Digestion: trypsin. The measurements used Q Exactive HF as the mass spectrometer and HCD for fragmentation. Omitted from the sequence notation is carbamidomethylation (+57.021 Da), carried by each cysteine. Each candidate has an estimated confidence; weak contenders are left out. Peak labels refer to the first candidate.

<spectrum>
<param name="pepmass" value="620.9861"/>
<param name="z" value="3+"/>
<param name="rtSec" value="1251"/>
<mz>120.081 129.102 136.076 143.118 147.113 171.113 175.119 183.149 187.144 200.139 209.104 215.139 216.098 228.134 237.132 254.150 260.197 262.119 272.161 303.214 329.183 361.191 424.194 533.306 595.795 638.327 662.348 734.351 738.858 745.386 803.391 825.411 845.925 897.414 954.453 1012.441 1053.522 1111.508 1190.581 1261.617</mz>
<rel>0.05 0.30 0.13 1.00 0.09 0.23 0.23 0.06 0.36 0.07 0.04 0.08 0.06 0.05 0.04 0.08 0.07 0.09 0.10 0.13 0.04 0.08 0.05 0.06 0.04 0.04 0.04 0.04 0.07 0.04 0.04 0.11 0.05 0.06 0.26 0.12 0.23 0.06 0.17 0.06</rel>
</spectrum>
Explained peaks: nothing assigned
Best hit: no peptide assigned
Neutral mass: 1859.936 Da